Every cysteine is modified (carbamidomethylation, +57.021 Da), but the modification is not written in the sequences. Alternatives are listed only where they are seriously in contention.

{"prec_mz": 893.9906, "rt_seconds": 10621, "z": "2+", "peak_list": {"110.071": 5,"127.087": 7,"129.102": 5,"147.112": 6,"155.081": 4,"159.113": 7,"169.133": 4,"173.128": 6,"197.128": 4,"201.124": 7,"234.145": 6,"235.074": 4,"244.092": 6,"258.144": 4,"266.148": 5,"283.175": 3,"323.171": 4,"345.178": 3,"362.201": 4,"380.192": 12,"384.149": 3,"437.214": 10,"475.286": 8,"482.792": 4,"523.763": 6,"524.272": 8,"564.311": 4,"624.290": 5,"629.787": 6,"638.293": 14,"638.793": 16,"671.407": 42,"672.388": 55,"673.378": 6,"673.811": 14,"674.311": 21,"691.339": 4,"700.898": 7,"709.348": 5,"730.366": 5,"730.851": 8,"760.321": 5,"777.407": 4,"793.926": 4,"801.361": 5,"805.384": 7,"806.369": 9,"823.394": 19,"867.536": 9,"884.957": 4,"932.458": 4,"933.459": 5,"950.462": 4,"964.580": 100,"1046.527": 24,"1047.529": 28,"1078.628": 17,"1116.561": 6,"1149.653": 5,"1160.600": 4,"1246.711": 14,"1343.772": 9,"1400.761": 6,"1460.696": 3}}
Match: SLGEGPPANPPVPVLQSK (firm)
Mods: none | Theoretical neutral mass: 1785.9625 Da | Precursor mass error: +2.3 ppm | Share of listed intensity explained: 63% | Source protein: SH3 domain-containing protein 19 (SH3D19, Q5HYK7) | Protein's organism: Homo sapiens | Order not fixed by the main ion series: S1-L2, P11-V12, P13-V14
Fragment annotation:
internal GP-CO: 127.087
y1-H2O: 129.102
y1: 147.112
internal GP: 155.081
internal PV-CO: 169.133
a2: 173.128
internal PV: 197.128
b2: 201.124
y2: 234.145
internal GEG: 244.092
b3: 258.144
internal PPA: 266.148
internal GPPA: 323.171
y3-NH3: 345.178
y3: 362.201
internal PPAN: 380.192
y4: 475.286
y9++: 482.792
y6: 671.407
y13++: 672.388
b8-H2O: 691.339
y14++: 700.898
b8: 709.348
y16++: 793.926
b9-H2O: 805.384
b9-NH3: 806.369
b9: 823.394
y8: 867.536
y9: 964.580
y10: 1078.628
b12: 1116.561
y11: 1149.653
y12: 1246.711
y13: 1343.772

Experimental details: Sample source (organism): Homo sapiens. Peptides were produced with trypsin as the protease. The fragmentation method was HCD.